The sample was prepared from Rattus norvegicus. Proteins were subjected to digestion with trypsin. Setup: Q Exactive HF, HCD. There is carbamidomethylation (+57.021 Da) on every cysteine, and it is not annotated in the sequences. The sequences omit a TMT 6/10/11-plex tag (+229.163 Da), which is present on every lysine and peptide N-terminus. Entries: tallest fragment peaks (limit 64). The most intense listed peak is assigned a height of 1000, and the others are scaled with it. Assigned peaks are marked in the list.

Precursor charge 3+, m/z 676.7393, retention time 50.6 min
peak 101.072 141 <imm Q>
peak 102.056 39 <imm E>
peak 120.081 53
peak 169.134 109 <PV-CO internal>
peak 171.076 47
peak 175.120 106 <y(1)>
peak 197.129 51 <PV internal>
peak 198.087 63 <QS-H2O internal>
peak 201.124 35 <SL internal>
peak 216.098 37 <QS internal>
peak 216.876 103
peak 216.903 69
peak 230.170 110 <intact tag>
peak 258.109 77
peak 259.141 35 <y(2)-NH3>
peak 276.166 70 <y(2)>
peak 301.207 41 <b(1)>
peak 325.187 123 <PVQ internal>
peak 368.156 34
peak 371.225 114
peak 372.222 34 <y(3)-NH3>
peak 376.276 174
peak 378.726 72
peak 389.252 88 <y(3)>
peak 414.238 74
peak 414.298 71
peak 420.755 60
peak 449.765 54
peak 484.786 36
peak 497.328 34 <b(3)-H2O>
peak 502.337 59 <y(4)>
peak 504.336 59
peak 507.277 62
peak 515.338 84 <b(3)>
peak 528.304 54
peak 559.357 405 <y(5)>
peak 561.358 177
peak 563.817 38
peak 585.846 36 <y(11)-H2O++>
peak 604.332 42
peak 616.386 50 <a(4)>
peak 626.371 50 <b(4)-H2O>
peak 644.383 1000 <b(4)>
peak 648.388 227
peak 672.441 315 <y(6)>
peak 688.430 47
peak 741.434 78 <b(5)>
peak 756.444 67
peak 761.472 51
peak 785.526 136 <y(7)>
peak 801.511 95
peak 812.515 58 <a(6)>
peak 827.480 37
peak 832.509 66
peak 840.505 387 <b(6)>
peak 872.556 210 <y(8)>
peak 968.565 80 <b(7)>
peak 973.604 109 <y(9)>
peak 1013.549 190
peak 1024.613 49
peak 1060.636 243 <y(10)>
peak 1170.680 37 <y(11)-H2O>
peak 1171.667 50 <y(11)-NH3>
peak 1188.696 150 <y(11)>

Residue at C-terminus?
Arginine, symbol R.

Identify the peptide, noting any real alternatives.
ALTEPVQSTSLIGILTR
Confidence: confident
Competing matches: n/a

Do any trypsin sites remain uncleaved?
Missed sites: 0.

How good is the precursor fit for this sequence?
That is an error of +6.5 ppm, since the calculated m/z is 676.7349.

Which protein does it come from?
Protein phosphatase 1 regulatory subunit 21 (Ppp1r21, F1LYZ8), residues 635 to 651.

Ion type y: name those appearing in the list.
y1, y2, y3, y4, y5, y6, y7, y8, y9, y10 and y11.